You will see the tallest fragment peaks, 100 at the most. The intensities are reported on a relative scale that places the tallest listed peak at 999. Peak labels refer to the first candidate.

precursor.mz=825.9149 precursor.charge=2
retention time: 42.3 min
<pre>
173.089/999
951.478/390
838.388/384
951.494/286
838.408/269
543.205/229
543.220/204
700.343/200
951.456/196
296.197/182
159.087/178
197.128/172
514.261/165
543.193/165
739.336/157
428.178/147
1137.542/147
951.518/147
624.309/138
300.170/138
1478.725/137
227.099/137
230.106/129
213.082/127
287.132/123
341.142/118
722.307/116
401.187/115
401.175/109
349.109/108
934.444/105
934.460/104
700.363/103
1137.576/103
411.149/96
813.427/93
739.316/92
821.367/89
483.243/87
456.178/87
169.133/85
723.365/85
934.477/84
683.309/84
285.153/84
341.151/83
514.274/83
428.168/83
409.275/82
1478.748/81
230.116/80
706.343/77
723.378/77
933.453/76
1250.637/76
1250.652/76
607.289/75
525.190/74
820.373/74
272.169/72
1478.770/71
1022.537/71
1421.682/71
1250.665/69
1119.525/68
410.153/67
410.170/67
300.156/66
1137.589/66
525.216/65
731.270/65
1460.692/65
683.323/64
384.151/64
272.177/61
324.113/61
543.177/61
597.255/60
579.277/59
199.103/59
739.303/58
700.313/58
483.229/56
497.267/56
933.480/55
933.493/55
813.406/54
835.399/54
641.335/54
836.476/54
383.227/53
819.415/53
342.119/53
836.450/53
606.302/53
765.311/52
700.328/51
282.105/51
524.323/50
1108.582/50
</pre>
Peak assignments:
int PV-28 169.13
y2 173.09
int PV 197.13
int PE-28 199.10
b2 213.08
int PE 227.10
y3 230.12
int LW-28 272.18
int LNG 285.15
y4 287.13
int PVV 296.20
int LW 300.17
b3-18 324.11
int PEN 341.14
b3 342.12
int SPVV 383.23
y5-17 384.15
y5 401.18
int PVVL 409.28
a4 428.18
b4 456.18
y6 514.26
b5-18 525.19
b5 543.21
y7-17 683.31
y7 700.34
b7-17 722.31
b7 739.32
y8 813.43
b8-18 820.37
b8-17 821.37
b8 838.39
b9-18 933.48
b9-17 934.44
b9 951.48
y11 1108.58
b10-18 1119.53
b10 1137.54
b11 1250.64
b13 1421.68
b14-18 1460.69
b14 1478.73
ID: DPENSPVVLWLNGGPG
Confidence: very high
Elemental formula: C74H111N19O24
Theoretical neutral mass: 1649.8049 Da
Precursor error: +6.2 ppm
Intensity explained: 52%
Protein match: Lysosomal protective protein (CTSA, P10619)
Position in protein: 72-87
Taxon: Homo sapiens
Residues whose order the peaks leave open: D1-P2, P6-V7, P15-G16

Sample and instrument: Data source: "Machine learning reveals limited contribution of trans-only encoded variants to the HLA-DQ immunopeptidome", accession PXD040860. Material from Homo sapiens was analysed. Sample conditions: run type: fraction series; strain: IHW09013; material: HLA-homozygous B lymphoblastoid cells; medium: RPMI with 15% fetal bovine serum and sodium pyruvate; extract: HLA-DQ-bound peptides (SPVL3 antibody affinity eluate); fraction: RP-HPLC fraction 26. Peptides analyzed as is, no protease digest. The instrument was TripleTOF 5600.